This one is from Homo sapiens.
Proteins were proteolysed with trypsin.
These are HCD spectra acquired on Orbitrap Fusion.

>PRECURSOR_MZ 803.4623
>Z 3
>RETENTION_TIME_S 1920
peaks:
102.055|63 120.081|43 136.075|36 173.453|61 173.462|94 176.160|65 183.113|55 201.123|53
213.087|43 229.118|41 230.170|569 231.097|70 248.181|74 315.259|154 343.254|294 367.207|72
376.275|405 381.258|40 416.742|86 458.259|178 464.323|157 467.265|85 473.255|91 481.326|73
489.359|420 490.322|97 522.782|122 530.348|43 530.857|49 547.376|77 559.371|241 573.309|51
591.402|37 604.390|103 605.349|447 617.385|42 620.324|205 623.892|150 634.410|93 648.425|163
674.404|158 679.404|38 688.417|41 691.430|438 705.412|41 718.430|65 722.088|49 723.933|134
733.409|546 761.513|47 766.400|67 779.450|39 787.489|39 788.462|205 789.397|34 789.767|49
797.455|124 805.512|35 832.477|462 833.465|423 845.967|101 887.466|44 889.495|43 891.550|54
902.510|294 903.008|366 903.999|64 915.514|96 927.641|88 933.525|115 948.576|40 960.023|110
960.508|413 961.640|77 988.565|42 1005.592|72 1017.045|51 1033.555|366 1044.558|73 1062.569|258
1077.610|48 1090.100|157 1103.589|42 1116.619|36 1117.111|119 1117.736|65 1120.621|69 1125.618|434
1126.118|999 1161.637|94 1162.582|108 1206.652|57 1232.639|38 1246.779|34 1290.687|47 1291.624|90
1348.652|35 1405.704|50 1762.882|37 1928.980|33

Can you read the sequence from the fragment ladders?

The precursor at m/z 803.4623, charge 3+, has a neutral mass of 2407.365 Da.

The y-ion series, read from the C-terminus, with a start of 19.018 (water plus a proton):
y1 376.275: +357.257 = K(+229.16)
y2 489.359: +113.084 = L/I
y3 604.390: +115.031 = D
y4 961.640: +357.250 = K(+229.16)
y? 1117.736: +156.096 = a gap, perhaps R, or G + V
y? 1246.779: +129.043 = E
Between the last y ion and the whole peptide (MH+): 1161.59 = an unresolved gap

The b ions, taken from the N-terminus, build up from a proton (1.007):
b1 343.254: +342.247 = L/I with the terminal +229.16
b2 490.322: +147.068 = F
b3 605.349: +115.027 = D
b4 718.430: +113.081 = L/I
b5 833.465: +115.035 = D
b? 1162.582: +329.117 = an unresolved gap
b? 1291.624: +129.042 = E
b? 1348.652: +57.028 = G

b 1348.652 plus y 961.640 differs from the neutral mass plus two protons by 99.09 = V

Sequence with mass gaps: (tmt)-LFDLD{329.117}EGVK(tmt)DLK(tmt). L is written for L/I.

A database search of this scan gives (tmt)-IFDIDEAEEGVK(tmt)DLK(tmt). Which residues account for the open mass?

EAE accounts for the 329.117 gap (calc. 329.122).
Peptide mass: 2407.345 Da (calculated).

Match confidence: 0.90
Peak labels:
| m/z | ion |
|---|---|
| 102.055 | immonium E |
| 120.081 | immonium F |
| 201.123 | internal-DI-CO |
| 229.118 | internal-DI |
| 230.170 | cleaved tag |
| 315.259 | a1 |
| 343.254 | b1 |
| 376.275 | y1 |
| 481.326 | y4(2+) |
| 489.359 | y2 |
| 490.322 | b2 |
| 530.857 | y5(2+) |
| 559.371 | y6(2+) |
| 604.390 | y3 |
| 605.349 | b3 |
| 623.892 | y7(2+) |
| 679.404 | y8-H2O(2+) |
| 688.417 | y8(2+) |
| 718.430 | b4 |
| 723.933 | y9(2+) |
| 779.450 | y10-H2O(2+) |
| 788.462 | y10(2+) |
| 797.455 | prec-H2O(3+) |
| 833.465 | b5 |
| 845.967 | y11(2+) |
| 902.510 | y12(2+) |
| 903.008 | y12(2+)+i |
| 960.023 | y13(2+) |
| 960.508 | b13(2+) |
| 961.640 | y4 |
| 1017.045 | b14(2+) |
| 1117.736 | y6 |
| 1162.582 | b8 |
| 1246.779 | y7 |
| 1291.624 | b9 |
| 1348.652 | b10 |